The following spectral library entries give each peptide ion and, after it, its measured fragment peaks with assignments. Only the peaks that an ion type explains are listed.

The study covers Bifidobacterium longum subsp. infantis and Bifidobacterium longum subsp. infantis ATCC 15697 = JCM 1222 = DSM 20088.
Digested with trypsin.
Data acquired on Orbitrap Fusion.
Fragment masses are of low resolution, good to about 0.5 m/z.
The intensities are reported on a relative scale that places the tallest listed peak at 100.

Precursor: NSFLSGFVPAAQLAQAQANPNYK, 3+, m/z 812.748
	349.2 = 18 [b3]
	462.3 = 24 [b4]
	521.3 = 100 [y4]
	522.3 = 26 [y4 13C]
	635.4 = 87 [y5]
	636.4 = 25 [y5 13C]
	706.4 = 41 [y6]
	753.4 = 21 [b7]
	792.9 = 89 [y15++]
	802.0 = 17 [b16++]
	834.5 = 74 [y7]
	842.5 = 19 [y16++]
	852.4 = 98 [b8]
	853.4 = 50 [b8 13C]
	901.5 = 58 [b18++]
	905.5 = 28 [y8]
	944.5 = 30 [y18++]
	959.0 = 37 [b19++]
	988.1 = 66 [y19++]
	1033.5 = 18 [y9]
	1044.6 = 37 [y20++]
	1145.6 = 24 [b22++]
Assignment confidence: very strong, 99%

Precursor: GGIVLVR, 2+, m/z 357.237
	175.3 = 7 [y1]
	200.2 = 6 [a3]
	228.2 = 31 [b3]
	274.3 = 26 [y2]
	299.3 = 10 [a4]
	300.3 = 28 [y5++]
	327.3 = 39 [b4]
	348.3 = 4 [parent-H2O++]
	387.4 = 74 [y3]
	388.3 = 11 [y3 13C]
	412.3 = 3 [a5]
	440.3 = 26 [b5]
	441.3 = 5 [b5 13C]
	486.4 = 100 [y4]
	487.3 = 21 [y4 13C]
	539.4 = 9 [b6]
	540.4 = 2 [b6 13C]
Assignment confidence: very strong, 99%